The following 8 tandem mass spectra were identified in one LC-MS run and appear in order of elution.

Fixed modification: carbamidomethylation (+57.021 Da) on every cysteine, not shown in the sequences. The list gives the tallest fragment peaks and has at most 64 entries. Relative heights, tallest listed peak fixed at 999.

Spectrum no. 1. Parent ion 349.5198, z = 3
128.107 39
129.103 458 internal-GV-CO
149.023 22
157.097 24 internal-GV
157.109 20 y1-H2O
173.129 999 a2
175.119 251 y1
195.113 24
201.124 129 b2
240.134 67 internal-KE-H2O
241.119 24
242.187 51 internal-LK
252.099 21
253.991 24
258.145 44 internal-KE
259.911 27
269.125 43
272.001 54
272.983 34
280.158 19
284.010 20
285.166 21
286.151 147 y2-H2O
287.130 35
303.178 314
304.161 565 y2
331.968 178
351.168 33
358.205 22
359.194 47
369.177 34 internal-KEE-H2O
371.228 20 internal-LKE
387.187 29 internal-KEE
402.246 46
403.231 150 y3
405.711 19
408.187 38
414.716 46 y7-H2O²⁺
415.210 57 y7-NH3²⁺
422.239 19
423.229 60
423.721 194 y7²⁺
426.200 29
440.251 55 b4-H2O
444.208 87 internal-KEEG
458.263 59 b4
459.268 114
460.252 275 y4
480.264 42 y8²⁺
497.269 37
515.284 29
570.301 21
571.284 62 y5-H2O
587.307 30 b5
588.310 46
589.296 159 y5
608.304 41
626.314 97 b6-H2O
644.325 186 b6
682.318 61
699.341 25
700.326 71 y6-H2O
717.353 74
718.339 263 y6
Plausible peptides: {"SLKEEGVQ[+0.9840]R": "99%"}
Matched intensity: 74%

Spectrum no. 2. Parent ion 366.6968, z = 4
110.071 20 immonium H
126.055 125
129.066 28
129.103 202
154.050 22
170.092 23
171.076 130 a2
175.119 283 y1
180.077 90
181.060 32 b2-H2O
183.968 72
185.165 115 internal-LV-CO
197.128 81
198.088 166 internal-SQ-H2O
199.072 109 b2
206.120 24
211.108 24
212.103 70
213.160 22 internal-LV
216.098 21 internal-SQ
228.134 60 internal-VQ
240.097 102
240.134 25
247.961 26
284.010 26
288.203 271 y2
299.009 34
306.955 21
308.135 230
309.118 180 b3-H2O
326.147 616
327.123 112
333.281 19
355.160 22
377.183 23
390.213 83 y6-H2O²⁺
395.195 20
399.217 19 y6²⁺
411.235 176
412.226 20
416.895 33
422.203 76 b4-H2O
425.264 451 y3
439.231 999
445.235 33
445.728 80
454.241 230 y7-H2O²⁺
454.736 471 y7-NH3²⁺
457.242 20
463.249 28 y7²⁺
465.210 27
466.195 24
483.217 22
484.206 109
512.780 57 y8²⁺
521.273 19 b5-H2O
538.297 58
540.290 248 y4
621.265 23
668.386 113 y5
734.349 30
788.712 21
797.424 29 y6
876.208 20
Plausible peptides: {"[-17.0265]-QSQLVQEKDHLR": "99%"}
Matched intensity: 46%

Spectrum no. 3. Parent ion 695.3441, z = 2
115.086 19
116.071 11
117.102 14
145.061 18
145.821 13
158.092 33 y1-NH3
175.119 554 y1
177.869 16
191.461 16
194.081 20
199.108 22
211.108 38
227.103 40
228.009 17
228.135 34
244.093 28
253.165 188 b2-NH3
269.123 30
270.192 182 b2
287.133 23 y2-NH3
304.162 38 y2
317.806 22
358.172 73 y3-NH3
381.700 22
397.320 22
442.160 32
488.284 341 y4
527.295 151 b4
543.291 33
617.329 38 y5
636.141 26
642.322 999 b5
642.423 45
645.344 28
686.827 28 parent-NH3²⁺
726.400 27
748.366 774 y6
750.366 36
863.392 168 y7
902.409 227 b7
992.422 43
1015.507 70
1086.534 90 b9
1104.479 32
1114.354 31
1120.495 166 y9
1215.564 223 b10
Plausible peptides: {"LRQEN[+0.9840]MELAER": "99%"}
Matched intensity: 84%

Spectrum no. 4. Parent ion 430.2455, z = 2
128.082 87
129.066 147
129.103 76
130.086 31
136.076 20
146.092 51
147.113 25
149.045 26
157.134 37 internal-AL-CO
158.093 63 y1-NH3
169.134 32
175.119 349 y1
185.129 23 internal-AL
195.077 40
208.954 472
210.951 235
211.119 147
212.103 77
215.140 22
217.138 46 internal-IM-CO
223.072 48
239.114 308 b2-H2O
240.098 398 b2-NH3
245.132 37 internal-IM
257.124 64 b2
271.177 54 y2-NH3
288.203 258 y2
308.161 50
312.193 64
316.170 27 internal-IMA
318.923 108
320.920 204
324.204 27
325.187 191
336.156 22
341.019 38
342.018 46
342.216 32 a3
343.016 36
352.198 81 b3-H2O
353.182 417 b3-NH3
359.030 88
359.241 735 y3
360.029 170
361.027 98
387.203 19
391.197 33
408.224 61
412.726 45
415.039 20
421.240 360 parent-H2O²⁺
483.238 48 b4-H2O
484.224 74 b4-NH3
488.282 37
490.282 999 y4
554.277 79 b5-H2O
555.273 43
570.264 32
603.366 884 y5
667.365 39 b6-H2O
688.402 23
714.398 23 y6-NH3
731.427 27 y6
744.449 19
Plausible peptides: {"QQIMALR": "99%"}
Matched intensity: 64%

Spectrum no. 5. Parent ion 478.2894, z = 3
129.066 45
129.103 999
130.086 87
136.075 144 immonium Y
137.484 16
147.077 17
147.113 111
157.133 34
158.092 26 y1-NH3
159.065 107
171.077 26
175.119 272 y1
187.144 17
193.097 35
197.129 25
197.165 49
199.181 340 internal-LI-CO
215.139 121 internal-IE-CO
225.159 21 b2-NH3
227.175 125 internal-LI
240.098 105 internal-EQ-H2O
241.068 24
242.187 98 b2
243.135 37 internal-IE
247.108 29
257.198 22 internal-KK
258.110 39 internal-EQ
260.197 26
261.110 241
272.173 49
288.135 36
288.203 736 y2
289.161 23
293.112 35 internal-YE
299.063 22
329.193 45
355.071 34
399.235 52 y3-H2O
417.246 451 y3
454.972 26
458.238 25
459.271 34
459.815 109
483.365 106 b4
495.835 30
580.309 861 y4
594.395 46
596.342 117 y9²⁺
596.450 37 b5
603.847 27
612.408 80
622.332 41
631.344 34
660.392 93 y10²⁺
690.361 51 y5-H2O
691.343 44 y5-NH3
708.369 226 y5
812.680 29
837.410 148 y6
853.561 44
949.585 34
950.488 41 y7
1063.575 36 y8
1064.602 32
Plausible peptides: {"LKKLIEQYELR": "99%"}
Matched intensity: 62%

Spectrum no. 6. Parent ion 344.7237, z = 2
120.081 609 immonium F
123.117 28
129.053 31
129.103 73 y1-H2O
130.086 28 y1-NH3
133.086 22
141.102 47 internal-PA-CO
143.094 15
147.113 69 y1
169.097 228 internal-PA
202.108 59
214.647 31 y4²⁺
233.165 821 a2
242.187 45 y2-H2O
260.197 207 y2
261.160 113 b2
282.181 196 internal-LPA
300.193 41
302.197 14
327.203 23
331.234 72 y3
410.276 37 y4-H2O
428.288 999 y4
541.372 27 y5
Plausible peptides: {"FLPALK": "99%"}
Matched intensity: 94%

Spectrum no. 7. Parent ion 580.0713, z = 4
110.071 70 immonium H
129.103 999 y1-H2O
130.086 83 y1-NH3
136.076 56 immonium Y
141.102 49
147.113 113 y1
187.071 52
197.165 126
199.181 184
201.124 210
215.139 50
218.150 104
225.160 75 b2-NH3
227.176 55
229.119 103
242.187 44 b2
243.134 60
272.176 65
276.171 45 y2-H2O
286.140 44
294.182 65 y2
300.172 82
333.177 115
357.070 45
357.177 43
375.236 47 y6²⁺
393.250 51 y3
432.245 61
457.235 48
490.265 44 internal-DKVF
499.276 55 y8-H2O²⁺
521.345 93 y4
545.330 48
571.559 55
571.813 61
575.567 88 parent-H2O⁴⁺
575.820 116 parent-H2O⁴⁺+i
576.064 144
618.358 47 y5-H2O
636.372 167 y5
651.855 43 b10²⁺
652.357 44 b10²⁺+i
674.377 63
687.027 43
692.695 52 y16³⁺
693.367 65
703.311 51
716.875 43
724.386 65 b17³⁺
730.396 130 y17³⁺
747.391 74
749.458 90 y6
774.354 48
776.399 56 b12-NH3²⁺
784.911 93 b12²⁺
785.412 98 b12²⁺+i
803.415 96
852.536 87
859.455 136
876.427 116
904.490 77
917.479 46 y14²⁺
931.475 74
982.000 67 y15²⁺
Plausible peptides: {"KLIEQYELREEHIDKVFK": "99%"}
Matched intensity: 52%

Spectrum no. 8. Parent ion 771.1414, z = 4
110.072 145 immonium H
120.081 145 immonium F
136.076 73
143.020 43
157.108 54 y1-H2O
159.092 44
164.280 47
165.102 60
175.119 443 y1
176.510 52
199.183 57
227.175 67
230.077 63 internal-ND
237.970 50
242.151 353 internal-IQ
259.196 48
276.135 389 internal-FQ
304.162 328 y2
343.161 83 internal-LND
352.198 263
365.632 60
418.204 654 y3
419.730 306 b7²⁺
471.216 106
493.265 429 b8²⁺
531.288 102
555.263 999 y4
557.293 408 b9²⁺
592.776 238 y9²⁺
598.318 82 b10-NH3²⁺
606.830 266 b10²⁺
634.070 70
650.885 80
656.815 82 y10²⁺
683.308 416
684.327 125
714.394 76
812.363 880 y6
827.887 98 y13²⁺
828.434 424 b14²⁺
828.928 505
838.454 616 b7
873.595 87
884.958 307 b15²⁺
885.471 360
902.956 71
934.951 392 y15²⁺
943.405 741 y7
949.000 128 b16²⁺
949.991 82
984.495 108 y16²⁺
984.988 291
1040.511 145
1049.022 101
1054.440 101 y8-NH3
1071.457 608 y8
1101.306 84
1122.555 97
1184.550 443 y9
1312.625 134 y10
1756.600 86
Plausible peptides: {"RKEVTSHFQVTLNDIQLQMEQHNER via the M+1 peak": "90%"}
Matched intensity: 74%

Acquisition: Taxon: Homo sapiens. Digest: trypsin. Fragmentation method: HCD.